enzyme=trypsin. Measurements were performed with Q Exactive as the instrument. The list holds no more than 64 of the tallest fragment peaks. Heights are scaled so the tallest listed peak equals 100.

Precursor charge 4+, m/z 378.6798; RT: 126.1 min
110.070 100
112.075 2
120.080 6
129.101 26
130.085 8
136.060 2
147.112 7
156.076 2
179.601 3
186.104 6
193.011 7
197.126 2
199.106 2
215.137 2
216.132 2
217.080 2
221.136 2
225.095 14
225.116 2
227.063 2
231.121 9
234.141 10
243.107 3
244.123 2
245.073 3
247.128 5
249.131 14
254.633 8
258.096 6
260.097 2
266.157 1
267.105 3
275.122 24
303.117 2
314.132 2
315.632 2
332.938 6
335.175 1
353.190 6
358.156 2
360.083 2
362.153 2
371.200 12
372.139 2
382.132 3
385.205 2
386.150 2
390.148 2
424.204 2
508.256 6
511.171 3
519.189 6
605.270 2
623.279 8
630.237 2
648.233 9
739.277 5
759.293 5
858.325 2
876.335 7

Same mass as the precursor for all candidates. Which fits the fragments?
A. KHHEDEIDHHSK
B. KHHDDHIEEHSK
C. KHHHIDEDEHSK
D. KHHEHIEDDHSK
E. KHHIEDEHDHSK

Candidate A, KHHEDEIDHHSK. b and y ions matched in the spectrum: 8 for A, 5 for B, 5 for C, 5 for D and 6 for E.

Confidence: confident
Labelled peaks: 110.070 [H immonium]; 129.101 [y1-H2O]; 275.122 [int. HH]; 249.131 [b2-NH3]; 225.095 [int. HS]; 371.200 [y3]; 234.141 [y2]; 130.085 [y1-NH3]; 254.633 [y4^2]; 623.279 [y5]; 147.112 [y1]; 353.190 [y3-H2O]; 508.256 [y4]; 186.104 [y3^2]; 519.189 [int. HHED]; 759.293 [b6-NH3]; 247.128 [int. HH-CO]; 511.171 [int. HEDE]; 267.105 [int. HE]; 245.073 [int. ED]; 382.132 [int. HED]; 362.153 [int. HHS]; 216.132 [y2-H2O]; 227.063 [int. ED-H2O]; 217.080 [int. ED-CO]; 390.148 [int. DHH]; 605.270 [y5-H2O]; 315.632 [b5-NH3^2]; 424.204 [y7-H2O^2]; 385.205 [b3-H2O]; 358.156 [int. DEI]; 266.157 [b2]